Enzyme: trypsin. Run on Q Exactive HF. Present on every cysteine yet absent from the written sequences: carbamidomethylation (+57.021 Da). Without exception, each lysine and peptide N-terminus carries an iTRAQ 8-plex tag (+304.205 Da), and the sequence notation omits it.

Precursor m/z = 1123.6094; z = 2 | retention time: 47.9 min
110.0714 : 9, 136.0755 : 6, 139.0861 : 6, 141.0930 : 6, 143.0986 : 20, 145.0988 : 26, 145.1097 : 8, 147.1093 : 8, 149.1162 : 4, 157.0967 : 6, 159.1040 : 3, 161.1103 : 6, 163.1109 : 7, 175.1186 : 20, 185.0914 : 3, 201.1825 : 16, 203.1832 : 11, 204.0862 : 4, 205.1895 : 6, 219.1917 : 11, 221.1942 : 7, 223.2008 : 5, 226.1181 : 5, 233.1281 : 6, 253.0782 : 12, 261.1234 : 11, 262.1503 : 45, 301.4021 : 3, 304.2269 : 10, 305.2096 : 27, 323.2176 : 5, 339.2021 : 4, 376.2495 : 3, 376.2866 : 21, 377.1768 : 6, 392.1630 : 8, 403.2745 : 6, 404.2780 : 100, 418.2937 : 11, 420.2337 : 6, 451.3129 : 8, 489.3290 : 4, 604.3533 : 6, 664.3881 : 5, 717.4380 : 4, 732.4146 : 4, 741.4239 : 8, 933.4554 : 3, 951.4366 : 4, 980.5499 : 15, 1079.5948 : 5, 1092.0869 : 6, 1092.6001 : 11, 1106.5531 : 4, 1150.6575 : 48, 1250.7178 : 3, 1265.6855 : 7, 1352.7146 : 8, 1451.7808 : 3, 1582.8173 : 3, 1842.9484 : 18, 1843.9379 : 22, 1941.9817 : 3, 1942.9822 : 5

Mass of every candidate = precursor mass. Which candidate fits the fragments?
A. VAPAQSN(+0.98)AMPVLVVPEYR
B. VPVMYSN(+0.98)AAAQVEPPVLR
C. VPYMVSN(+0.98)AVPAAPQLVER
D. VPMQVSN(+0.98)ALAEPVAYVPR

C, which is VPYMVSN(+0.98)AVPAAPQLVER.

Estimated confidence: firm, 99%
Assigned peaks: y1 at 175.1186, y6 at 741.4239, y9 at 980.5499, y11 at 1150.6575, y12 at 1265.6855, y13 at 1352.7146, y14 at 1451.7808, y15 at 1582.8173, y17 at 1842.9484, b1 at 404.2780, b3 at 664.3881, a1 at 376.2866, int. PQL at 339.2021, int. PYM at 392.1630, imm Y at 136.0755, tag ion at 305.2096, y17 iso1 at 1843.9379